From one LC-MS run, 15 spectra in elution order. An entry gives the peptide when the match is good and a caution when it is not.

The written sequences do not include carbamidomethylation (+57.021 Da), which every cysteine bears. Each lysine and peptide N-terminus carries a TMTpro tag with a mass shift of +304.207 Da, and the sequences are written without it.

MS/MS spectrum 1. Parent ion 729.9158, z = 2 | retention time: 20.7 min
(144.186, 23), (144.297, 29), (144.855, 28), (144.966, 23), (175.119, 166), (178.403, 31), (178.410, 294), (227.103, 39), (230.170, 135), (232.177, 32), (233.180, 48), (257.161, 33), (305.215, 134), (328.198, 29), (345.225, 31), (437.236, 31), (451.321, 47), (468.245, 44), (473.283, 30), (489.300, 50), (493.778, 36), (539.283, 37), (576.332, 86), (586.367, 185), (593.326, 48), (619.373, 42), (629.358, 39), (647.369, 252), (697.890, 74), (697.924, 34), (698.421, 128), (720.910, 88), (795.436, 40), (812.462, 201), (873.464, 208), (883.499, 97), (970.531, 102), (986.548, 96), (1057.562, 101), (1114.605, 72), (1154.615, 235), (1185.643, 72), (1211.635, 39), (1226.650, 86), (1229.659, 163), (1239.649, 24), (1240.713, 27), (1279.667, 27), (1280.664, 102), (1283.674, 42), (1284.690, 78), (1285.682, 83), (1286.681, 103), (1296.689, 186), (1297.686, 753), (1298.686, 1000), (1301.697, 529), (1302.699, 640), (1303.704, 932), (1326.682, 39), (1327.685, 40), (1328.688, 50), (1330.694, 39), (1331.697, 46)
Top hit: PSSAPELQAVR, probability 99%
Bond coverage: 9 of 10 | Precursor neutral mass: 1457.817 Da
Fragment assignments: 175.119 -> y1, 257.161 -> y2-NH3, 305.215 -> intact tag, 328.198 -> y3-NH3, 345.225 -> y3, 468.245 -> int. PELQ, 473.283 -> y4, 489.300 -> b2, 539.283 -> int. PELQA, 576.332 -> b3, 586.367 -> y5, 619.373 -> a4, 629.358 -> b4-H2O, 647.369 -> b4, 720.910 -> precursor-H2O++, 795.436 -> y7-NH3, 812.462 -> y7, 873.464 -> b6, 883.499 -> y8, 970.531 -> y9, 986.548 -> b7, 1057.562 -> y10, 1114.605 -> b8, 1185.643 -> b9

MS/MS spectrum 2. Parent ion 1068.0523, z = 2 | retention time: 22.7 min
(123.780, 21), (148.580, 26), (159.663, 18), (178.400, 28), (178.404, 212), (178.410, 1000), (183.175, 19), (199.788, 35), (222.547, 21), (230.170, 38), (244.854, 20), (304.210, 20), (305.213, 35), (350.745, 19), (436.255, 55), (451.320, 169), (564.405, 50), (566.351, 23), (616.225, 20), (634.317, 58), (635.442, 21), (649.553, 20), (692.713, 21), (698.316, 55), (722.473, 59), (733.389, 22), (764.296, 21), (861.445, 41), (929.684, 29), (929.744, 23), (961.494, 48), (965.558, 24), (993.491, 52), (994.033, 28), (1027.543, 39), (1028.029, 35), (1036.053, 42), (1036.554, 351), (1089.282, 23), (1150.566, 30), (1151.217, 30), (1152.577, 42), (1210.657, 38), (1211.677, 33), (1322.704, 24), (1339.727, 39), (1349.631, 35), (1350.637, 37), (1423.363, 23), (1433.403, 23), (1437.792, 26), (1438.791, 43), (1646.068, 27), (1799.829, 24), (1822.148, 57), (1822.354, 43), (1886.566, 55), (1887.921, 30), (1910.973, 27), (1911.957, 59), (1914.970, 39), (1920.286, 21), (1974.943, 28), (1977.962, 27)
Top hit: MM[Oxidation]DVQGSTQDSAIK, probability 85%
Bond coverage: 8 of 13 | Precursor neutral mass: 2134.090 Da
Fragment assignments: 305.213 -> intact tag, 436.255 -> b1, 451.320 -> y1, 564.405 -> y2, 634.317 -> b3-CH4SO, 635.442 -> y3, 698.316 -> b3, 722.473 -> y4, 733.389 -> b4-CH4SO, 861.445 -> b5-CH4SO, 965.558 -> y6, 1036.053 -> precursor-CH4SO++, 1210.657 -> y9, 1349.631 -> b10-CH4SO, 1350.637 -> b10-CH4SO isotope, 1437.792 -> y11, 1438.791 -> y11 isotope

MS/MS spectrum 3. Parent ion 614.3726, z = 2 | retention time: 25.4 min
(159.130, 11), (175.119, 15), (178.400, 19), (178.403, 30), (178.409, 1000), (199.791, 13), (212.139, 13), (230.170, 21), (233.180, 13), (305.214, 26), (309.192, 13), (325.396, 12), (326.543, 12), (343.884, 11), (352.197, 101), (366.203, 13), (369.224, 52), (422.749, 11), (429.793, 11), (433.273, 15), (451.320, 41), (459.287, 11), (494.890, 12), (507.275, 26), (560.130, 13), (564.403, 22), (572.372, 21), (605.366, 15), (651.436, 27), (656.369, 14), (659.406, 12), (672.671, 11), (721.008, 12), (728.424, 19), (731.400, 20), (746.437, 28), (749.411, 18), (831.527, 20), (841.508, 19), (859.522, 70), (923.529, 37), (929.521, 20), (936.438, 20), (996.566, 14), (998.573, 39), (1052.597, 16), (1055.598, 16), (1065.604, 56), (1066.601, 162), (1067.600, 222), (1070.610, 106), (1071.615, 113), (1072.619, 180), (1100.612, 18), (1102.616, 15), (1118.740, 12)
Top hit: PGLSSLPPR, probability 80%
Precursor neutral mass: 1226.731 Da
Fragment assignments: 175.119 -> y1, 305.214 -> intact tag, 352.197 -> y3-NH3, 369.224 -> y3, 459.287 -> b2, 572.372 -> b3, 605.366 -> precursor-H2O++, 656.369 -> y6, 659.406 -> b4, 728.424 -> b5-H2O, 746.437 -> b5, 831.527 -> a6, 841.508 -> b6-H2O, 859.522 -> b6

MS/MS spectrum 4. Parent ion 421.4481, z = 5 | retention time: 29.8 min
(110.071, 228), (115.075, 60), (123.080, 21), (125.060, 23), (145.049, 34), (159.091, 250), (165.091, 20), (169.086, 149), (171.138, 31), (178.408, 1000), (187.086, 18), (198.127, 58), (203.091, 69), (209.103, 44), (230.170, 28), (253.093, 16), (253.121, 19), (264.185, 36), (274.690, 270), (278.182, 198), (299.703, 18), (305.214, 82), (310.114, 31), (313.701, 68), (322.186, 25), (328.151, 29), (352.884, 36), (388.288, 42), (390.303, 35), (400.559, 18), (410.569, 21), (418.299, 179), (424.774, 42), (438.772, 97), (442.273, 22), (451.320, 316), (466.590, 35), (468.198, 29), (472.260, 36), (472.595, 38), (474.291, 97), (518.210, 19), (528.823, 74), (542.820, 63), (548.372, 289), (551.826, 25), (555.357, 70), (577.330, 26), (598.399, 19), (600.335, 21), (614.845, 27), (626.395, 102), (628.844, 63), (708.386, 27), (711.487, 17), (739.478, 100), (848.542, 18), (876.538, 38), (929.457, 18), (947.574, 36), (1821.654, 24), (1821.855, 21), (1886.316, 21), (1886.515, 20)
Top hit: IHAIHAHN[Deamidated]GWIPK, probability 90%
Bond coverage: 11 of 12 | Precursor neutral mass: 2102.204 Da
Fragment assignments: 110.071 -> imm H, 159.091 -> imm W, 209.103 -> int. HA, 253.093 -> int. HN[Deamidated], 274.690 -> y2++, 278.182 -> b2++, 305.214 -> intact tag, 310.114 -> int. HN[Deamidated]G, 313.701 -> b3++, 322.186 -> int. HAI, 390.303 -> a1, 400.559 -> b8+++, 418.299 -> b1, 438.772 -> b5++, 451.320 -> y1, 474.291 -> b6++, 542.820 -> b7++, 548.372 -> y2, 555.357 -> b2, 598.399 -> a3, 600.335 -> b8++, 626.395 -> b3, 628.844 -> b9++, 711.487 -> a4, 739.478 -> b4, 848.542 -> a5, 876.538 -> b5, 947.574 -> b6

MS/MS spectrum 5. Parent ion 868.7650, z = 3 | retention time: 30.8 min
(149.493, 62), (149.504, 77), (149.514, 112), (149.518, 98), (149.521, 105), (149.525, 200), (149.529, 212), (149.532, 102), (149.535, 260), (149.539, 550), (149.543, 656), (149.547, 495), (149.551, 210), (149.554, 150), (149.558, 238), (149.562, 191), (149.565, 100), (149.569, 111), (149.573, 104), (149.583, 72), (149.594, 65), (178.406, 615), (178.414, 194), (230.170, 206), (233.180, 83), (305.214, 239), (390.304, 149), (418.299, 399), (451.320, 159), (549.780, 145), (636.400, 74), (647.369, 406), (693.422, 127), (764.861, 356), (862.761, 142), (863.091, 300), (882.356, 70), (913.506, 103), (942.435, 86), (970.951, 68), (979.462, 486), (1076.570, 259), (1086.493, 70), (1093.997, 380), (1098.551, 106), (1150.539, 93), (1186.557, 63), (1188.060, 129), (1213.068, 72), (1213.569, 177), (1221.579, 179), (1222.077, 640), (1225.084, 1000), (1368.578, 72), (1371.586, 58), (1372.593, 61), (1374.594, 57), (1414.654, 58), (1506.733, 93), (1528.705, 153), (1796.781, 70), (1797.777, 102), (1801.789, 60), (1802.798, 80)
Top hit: no peptide assigned
Precursor neutral mass: 2603.273 Da

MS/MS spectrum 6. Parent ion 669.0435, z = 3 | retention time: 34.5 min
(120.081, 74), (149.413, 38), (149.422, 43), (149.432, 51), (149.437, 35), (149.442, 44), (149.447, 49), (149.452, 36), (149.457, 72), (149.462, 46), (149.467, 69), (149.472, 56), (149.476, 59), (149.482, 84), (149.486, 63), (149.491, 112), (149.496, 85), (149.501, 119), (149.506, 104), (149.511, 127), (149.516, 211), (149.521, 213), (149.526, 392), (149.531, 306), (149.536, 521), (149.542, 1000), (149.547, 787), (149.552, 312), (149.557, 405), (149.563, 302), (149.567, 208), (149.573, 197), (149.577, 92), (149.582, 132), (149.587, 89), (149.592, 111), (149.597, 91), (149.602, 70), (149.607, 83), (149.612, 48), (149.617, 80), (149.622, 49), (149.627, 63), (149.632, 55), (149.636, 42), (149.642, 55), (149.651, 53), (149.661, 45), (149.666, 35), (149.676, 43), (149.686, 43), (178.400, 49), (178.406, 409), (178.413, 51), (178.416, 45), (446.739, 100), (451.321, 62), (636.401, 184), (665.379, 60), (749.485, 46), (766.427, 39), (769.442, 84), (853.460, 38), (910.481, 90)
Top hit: TSTATSGFAGAIGQK, probability 60%
Precursor neutral mass: 2004.109 Da
Fragment assignments: 120.081 -> imm F, 451.321 -> y1, 636.401 -> y3, 665.379 -> b4, 749.485 -> y4, 766.427 -> b5, 853.460 -> b6, 910.481 -> b7

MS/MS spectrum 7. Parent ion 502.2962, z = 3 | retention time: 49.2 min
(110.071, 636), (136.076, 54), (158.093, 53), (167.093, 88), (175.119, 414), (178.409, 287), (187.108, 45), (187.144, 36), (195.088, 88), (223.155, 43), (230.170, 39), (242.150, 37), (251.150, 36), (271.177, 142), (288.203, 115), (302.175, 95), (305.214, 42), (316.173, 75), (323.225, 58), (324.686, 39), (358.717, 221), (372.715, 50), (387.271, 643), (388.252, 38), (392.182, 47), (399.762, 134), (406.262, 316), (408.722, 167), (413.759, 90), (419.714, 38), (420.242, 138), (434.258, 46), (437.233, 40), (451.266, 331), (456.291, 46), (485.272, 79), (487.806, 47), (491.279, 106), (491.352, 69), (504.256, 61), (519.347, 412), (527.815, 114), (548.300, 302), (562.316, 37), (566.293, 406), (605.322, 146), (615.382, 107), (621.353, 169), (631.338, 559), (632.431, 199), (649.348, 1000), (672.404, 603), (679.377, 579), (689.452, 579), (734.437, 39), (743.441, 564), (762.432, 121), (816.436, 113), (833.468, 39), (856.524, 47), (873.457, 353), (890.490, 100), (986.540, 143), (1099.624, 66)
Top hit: TLLGHLDYIR, probability 99%
Bond coverage: 9 of 9 | Precursor neutral mass: 1503.867 Da
Fragment assignments: 110.071 -> imm H, 136.076 -> imm Y, 158.093 -> y1-NH3, 167.093 -> int. GH-CO, 175.119 -> y1, 195.088 -> int. GH, 223.155 -> int. HL-CO, 251.150 -> int. HL, 271.177 -> y2-NH3, 288.203 -> y2, 305.214 -> intact tag, 392.182 -> int. LDY, 406.262 -> b1, 408.722 -> y6++, 413.759 -> b5++, 437.233 -> y7++, 451.266 -> y3, 491.352 -> a2, 519.347 -> b2, 527.815 -> b7++, 566.293 -> y4, 632.431 -> b3, 679.377 -> y5, 689.452 -> b4, 816.436 -> y6, 873.457 -> y7, 986.540 -> y8, 1099.624 -> y9

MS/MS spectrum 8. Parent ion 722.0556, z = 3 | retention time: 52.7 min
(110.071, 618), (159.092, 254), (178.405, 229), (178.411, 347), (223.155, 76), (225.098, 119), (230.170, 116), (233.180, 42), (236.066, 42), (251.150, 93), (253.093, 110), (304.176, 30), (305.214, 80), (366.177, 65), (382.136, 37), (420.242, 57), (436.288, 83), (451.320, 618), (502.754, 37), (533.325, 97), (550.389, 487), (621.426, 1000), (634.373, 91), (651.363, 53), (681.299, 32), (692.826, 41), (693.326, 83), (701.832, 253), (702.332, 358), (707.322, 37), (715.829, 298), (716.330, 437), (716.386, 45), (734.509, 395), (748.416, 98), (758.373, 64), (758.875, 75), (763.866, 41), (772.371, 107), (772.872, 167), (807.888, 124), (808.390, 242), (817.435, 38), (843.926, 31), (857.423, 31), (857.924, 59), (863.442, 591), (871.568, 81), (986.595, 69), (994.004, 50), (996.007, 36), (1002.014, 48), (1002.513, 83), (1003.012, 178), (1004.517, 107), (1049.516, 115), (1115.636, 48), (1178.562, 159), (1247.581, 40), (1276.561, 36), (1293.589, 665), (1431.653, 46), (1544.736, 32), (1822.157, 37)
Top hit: N[Deamidated]LTNDWEDHLAVK, probability 99%
Bond coverage: 12 of 12 | Precursor neutral mass: 2163.145 Da
Fragment assignments: 110.071 -> imm H, 159.092 -> imm W, 223.155 -> int. HL-CO, 225.098 -> int. DH-CO, 251.150 -> int. HL, 253.093 -> int. DH, 305.214 -> intact tag, 366.177 -> int. DHL, 382.136 -> int. EDH, 420.242 -> b1, 436.288 -> y5++, 451.320 -> y1, 533.325 -> b2, 550.389 -> y2, 621.426 -> y3, 634.373 -> b3, 651.363 -> y8++, 707.322 -> b9-NH3++, 715.829 -> b9++, 716.330 -> b9++ isotope, 716.386 -> precursor-NH3+++, 734.509 -> y4, 748.416 -> b4, 772.371 -> b10++, 772.872 -> b10++ isotope, 807.888 -> b11++, 808.390 -> b11++ isotope, 857.423 -> b12++, 857.924 -> b12++ isotope, 863.442 -> b5, 871.568 -> y5, 986.595 -> y6, 1049.516 -> b6, 1115.636 -> y7, 1178.562 -> b7, 1276.561 -> b8-NH3, 1293.589 -> b8

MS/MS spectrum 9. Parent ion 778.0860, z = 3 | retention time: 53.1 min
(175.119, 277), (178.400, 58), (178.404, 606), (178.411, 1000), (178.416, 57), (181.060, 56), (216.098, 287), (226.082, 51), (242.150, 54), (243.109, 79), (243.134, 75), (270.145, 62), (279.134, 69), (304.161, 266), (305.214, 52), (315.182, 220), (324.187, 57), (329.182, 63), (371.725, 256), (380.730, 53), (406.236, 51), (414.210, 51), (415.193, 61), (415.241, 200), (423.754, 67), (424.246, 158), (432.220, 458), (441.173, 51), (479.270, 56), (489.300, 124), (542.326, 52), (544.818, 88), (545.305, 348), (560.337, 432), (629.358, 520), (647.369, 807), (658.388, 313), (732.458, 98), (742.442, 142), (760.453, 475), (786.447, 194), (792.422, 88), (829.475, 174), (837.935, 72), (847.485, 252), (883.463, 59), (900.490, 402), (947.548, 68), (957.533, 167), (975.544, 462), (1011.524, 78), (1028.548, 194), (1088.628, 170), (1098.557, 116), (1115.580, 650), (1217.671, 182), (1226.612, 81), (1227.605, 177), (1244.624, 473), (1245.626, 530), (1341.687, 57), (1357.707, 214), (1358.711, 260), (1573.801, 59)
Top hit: PSASLSQLESQNQLLQER, probability 99%
Bond coverage: 16 of 17 | Precursor neutral mass: 2331.236 Da
Fragment assignments: 175.119 -> y1, 216.098 -> int. SQ, 242.150 -> int. QL, 243.109 -> int. QN, 243.134 -> int. LE, 304.161 -> y2, 305.214 -> intact tag, 329.182 -> int. LSQ, 414.210 -> y3-H2O, 415.193 -> y3-NH3, 432.220 -> y3, 489.300 -> b2, 542.326 -> b3-H2O, 545.305 -> y4, 560.337 -> b3, 629.358 -> b4-H2O, 647.369 -> b4, 658.388 -> y5, 732.458 -> a5, 742.442 -> b5-H2O, 760.453 -> b5, 786.447 -> y6, 829.475 -> b6-H2O, 847.485 -> b6, 883.463 -> y7-NH3, 900.490 -> y7, 947.548 -> a7, 957.533 -> b7-H2O, 975.544 -> b7, 1011.524 -> y8-NH3, 1028.548 -> y8, 1088.628 -> b8, 1098.557 -> y9-NH3, 1115.580 -> y9, 1217.671 -> b9, 1226.612 -> y10-H2O, 1227.605 -> y10-NH3, 1244.624 -> y10, 1245.626 -> y10 isotope, 1357.707 -> y11, 1358.711 -> y11 isotope

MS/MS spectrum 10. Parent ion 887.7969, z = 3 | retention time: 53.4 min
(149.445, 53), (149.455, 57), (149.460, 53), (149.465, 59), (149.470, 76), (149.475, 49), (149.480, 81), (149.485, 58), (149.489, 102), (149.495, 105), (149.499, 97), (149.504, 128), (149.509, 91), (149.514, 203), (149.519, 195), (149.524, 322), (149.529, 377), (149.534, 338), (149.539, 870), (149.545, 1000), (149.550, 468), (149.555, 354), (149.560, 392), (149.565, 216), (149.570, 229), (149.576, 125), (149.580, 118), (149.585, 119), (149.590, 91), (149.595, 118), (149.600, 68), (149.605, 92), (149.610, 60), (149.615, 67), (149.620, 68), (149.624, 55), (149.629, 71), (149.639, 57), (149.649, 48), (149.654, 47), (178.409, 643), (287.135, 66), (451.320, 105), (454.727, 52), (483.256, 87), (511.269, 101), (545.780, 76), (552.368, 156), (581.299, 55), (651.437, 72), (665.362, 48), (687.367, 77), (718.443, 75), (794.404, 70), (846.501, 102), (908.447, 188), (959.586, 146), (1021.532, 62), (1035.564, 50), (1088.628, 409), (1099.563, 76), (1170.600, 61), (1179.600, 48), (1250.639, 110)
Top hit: CLSENISAAIQAN[Deamidated]GEM[Oxidation]VTK, probability 85%
Bond coverage: 11 of 18 | Precursor neutral mass: 2660.369 Da
Fragment assignments: 451.320 -> y1, 552.368 -> y2, 651.437 -> y3, 665.362 -> b3, 794.404 -> b4, 908.447 -> b5, 1021.532 -> b6, 1035.564 -> y7-CH4SO, 1099.563 -> y7, 1170.600 -> y8, 1179.600 -> b8, 1250.639 -> b9

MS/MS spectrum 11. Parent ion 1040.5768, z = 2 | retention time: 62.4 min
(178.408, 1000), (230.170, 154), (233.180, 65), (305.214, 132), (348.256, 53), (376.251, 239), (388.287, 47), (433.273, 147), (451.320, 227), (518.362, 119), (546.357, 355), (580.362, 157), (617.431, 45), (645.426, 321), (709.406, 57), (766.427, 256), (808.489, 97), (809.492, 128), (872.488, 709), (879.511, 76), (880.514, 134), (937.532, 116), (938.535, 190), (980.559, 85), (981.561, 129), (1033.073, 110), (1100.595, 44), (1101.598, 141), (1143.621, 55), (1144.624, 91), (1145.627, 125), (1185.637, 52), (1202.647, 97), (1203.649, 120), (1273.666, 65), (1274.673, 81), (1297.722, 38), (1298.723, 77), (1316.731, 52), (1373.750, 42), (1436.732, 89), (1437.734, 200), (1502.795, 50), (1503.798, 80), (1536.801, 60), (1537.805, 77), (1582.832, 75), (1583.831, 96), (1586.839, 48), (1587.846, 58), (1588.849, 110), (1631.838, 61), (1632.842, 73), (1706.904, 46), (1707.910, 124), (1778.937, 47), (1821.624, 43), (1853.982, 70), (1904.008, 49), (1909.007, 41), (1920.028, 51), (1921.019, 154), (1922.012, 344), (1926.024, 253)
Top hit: AGLVYEYTLGEEK, probability 99%
Bond coverage: 12 of 12 | Precursor neutral mass: 2079.139 Da
Fragment assignments: 305.214 -> intact tag, 348.256 -> a1, 376.251 -> b1, 433.273 -> b2, 451.320 -> y1, 518.362 -> a3, 546.357 -> b3, 580.362 -> y2, 617.431 -> a4, 645.426 -> b4, 709.406 -> y3, 766.427 -> y4, 808.489 -> b5, 879.511 -> y5, 937.532 -> b6, 980.559 -> y6, 1100.595 -> b7, 1143.621 -> y7

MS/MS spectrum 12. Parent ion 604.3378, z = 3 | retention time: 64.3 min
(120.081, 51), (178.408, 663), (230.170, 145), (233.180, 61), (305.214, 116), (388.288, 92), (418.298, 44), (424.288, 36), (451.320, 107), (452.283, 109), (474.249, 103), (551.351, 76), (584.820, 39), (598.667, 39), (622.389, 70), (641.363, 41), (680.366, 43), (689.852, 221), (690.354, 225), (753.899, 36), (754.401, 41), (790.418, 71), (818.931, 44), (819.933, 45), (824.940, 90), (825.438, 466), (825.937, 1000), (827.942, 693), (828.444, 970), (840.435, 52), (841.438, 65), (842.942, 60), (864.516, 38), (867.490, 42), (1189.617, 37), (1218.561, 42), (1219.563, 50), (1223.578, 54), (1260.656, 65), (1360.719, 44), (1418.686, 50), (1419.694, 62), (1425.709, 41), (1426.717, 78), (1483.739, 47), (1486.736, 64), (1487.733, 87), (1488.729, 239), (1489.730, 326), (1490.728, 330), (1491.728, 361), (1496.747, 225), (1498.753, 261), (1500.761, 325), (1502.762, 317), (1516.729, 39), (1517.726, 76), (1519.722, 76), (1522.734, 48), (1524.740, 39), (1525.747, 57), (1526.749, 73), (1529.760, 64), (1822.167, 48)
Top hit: no confident match
Precursor neutral mass: 1809.992 Da

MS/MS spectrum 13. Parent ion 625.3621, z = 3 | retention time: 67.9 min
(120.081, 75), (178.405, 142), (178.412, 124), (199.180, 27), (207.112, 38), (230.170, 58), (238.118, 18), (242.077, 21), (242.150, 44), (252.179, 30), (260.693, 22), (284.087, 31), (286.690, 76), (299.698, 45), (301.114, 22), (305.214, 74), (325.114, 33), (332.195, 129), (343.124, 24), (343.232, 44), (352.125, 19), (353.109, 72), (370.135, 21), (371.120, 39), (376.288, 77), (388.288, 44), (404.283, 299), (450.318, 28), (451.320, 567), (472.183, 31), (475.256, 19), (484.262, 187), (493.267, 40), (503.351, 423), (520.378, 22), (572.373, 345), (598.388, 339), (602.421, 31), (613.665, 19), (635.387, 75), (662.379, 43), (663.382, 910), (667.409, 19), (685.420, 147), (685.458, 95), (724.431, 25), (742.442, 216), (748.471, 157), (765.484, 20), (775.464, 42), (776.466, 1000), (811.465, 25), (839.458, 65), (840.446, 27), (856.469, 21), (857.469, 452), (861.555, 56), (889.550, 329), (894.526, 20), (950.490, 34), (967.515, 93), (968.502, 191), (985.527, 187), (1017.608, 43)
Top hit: VVCLIQN[Deamidated]GSFK, probability 99%
Bond coverage: 10 of 10 | Precursor neutral mass: 1873.064 Da
Fragment assignments: 120.081 -> imm F, 242.150 -> int. IQ, 299.698 -> y2++, 301.114 -> int. QN[Deamidated]G, 305.214 -> intact tag, 376.288 -> a1, 404.283 -> b1, 451.320 -> y1, 484.262 -> y6-H2O++, 493.267 -> y6++, 503.351 -> b2, 598.388 -> y2, 635.387 -> a3, 663.382 -> b3, 667.409 -> y3-H2O, 685.420 -> y3, 724.431 -> y4-H2O, 742.442 -> y4, 748.471 -> a4, 776.466 -> b4, 839.458 -> y5-H2O, 840.446 -> y5-NH3, 857.469 -> y5, 861.555 -> a5, 889.550 -> b5, 967.515 -> y6-H2O, 968.502 -> y6-NH3, 985.527 -> y6, 1017.608 -> b6

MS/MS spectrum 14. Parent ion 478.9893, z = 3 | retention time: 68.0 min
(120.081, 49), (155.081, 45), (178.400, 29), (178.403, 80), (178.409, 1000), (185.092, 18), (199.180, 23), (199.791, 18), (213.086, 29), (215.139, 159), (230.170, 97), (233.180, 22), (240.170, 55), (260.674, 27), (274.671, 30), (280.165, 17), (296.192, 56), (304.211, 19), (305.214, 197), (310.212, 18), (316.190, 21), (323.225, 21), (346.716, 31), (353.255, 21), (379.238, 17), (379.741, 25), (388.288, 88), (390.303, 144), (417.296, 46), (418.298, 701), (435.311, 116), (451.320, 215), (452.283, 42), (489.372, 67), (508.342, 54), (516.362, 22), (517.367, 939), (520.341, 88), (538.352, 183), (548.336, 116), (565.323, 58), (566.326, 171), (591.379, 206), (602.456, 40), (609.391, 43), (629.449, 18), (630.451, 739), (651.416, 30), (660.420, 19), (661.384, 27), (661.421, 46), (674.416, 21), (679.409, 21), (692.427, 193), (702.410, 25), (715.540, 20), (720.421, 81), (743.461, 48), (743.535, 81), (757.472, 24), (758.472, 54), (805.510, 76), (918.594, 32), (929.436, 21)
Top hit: not identified
Precursor neutral mass: 1433.946 Da

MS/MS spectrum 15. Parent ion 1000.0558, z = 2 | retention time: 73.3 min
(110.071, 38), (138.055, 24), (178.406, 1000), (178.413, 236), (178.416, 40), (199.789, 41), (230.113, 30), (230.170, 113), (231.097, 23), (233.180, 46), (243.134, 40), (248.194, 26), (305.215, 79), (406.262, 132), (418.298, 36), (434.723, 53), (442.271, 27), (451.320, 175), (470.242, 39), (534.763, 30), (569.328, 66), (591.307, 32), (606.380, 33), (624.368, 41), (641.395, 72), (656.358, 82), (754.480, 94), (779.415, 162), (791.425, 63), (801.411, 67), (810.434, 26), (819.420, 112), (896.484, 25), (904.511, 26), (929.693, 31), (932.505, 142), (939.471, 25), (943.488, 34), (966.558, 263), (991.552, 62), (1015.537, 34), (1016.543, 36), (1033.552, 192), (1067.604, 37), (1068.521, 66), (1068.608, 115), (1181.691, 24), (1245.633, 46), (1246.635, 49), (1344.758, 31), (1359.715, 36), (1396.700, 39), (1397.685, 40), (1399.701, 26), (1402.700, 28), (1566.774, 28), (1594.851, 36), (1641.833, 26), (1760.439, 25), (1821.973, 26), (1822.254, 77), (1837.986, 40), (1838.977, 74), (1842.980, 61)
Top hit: TYSYLTPDLW[Trp->Kynurenin]K, probability 90%
Bond coverage: 9 of 10 | Precursor neutral mass: 1998.097 Da
Fragment assignments: 305.215 -> intact tag, 406.262 -> b1, 451.320 -> y1, 569.328 -> b2, 624.368 -> y2-NH3, 641.395 -> y2, 656.358 -> b3, 754.480 -> y3, 791.425 -> a4, 801.411 -> b4-H2O, 819.420 -> b4, 904.511 -> a5, 932.505 -> b5, 966.558 -> y5, 1015.537 -> b6-H2O, 1016.543 -> b6-H2O isotope, 1033.552 -> b6, 1067.604 -> y6, 1245.633 -> b8, 1246.635 -> b8 isotope

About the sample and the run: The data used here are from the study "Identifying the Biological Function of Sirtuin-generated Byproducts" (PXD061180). The sample derives from Homo sapiens. Conditions of this sample: strain: HCT116; material: cell lysate; extract: soluble fraction after 48-58 °C heat gradient; multiplexed treatments: water control, O-acetyl-ADP-ribose, ADP-ribose, nicotinamide, NAD, AMP (1 mM each). Cleavage enzyme: trypsin. Mass spectrometer Orbitrap Fusion Lumos, fragmentation HCD.